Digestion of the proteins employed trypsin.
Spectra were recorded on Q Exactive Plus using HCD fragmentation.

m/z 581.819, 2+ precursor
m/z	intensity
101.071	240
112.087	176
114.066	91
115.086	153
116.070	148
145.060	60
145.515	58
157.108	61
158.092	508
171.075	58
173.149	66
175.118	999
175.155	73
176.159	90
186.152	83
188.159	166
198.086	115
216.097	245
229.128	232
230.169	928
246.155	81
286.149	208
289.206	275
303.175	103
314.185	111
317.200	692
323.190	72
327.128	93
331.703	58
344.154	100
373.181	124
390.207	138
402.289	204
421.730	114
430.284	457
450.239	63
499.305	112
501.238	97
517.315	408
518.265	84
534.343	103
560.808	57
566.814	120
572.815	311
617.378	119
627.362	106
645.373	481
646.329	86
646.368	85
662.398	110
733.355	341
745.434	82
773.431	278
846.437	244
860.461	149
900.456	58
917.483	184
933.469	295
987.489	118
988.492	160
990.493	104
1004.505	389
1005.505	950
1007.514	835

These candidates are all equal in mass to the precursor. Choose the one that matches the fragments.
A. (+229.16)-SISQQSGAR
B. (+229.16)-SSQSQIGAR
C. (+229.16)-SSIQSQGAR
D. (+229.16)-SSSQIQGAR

A
b and y ion matches: 15 for A, 7 for B, 11 for C and 7 for D.

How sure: very high, 99%
Assigned peaks: 101.071 is imm(Q); 112.087 is imm(R-NH3); 145.060 is int SG; 157.108 is y(1)-H2O+; 158.092 is y(1)-NH3+; 175.118 is y(1)+; 198.086 is int SQ-H2O; 216.097 is int SQ; 229.128 is y(2)-NH3+; 230.169 is whole tag; 246.155 is y(2)+; 286.149 is y(3)-NH3+; 289.206 is a(1)+; 303.175 is y(3)+; 317.200 is b(1)+; 344.154 is int SQQ; 373.181 is y(4)-NH3+; 390.207 is y(4)+; 402.289 is a(2)+; 430.284 is b(2)+; 499.305 is b(3)-H2O+; 501.238 is y(5)-NH3+; 517.315 is b(3)+; 518.265 is y(5)+; 572.815 is parent-H2O++; 617.378 is a(4)+; 627.362 is b(4)-H2O+; 645.373 is b(4)+; 646.329 is y(6)+; 733.355 is y(7)+; 745.434 is a(5)+; 773.431 is b(5)+; 846.437 is y(8)+; 860.461 is b(6)+; 900.456 is b(7)-NH3+; 917.483 is b(7)+